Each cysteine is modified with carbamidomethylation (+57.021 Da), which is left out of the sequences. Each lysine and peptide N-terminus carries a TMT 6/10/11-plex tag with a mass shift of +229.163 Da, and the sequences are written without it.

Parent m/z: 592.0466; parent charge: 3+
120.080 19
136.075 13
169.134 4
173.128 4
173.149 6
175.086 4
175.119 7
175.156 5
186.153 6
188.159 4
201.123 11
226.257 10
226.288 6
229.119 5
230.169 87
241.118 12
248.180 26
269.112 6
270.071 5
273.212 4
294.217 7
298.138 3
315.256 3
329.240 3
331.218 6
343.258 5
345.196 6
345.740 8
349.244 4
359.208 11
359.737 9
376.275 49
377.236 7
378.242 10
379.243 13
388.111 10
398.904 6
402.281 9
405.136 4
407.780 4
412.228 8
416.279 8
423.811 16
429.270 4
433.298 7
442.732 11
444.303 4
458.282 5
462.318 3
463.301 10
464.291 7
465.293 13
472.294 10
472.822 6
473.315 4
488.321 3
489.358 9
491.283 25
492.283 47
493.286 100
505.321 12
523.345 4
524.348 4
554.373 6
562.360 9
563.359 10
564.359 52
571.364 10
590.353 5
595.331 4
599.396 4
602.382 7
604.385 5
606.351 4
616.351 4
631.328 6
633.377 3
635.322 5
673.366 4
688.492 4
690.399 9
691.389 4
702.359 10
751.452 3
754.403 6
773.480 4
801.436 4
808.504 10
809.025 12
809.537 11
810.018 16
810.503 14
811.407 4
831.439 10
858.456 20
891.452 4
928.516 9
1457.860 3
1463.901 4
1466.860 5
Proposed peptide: EIVLEDLKK
Probability correct: 90%
Runners-up: n/a
Share of listed intensity explained: 20%
Source protein: RB1-inducible coiled-coil protein 1 (RB1CC1, Q8TDY2)
Position in protein: 956-964
Taxon: Homo sapiens
Observed mass: 1773.118 Da
Order not fixed by the main ion series: L4-D6, L7-K8
Ion assignments: 230.169 = cleaved tag | 376.275 = y1 | 423.811 = y3 2+ | 359.208 = b1 | 472.294 = b2 | 571.364 = b3 | 928.516 = b6 | 602.382 = y6 2+ | 331.218 = a1 | 444.303 = a2

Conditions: Sample origin: Homo sapiens. Sample conditions: strain: SaOS-2; material: osteosarcoma cells; tmt mix: MST4 overexpression and empty vector control, three replicates each. The sample was digested using trypsin. Acquired on Orbitrap Fusion with HCD.